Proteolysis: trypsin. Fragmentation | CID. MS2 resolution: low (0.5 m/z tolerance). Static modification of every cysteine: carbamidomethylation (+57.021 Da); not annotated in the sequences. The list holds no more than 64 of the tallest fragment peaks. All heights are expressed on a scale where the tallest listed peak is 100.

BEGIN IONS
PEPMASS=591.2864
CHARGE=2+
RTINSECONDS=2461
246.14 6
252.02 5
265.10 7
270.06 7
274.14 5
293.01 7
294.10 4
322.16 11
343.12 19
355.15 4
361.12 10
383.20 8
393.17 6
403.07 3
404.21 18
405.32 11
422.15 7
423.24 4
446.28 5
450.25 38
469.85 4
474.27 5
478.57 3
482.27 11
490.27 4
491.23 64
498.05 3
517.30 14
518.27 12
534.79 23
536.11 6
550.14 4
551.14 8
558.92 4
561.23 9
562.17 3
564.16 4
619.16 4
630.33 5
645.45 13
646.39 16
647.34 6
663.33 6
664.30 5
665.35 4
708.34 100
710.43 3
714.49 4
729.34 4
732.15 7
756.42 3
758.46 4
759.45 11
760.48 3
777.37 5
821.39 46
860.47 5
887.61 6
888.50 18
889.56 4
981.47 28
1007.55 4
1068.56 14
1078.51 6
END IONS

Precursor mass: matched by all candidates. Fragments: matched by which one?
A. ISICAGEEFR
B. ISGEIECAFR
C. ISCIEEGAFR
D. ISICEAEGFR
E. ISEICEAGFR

ISCIEEGAFR, candidate C. Series b and y, matched ions: 10 for A, 8 for B, 15 for C, 10 for D and 9 for E.

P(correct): 99%
Peak annotations: 322.16 y2+ | 393.17 y3+ | 450.25 y4+ | 708.34 y6+ | 821.39 y7+ | 981.47 y8+ | 491.23 y8++ | 1068.56 y9+ | 534.79 y9++ | 361.12 b3+ | 474.27 b4+ | 860.47 b8+ | 1007.55 b9+ | 561.23 y5-H2O+ | 482.27 y8-H2O++ | 343.12 b3-H2O+ | 446.28 a4+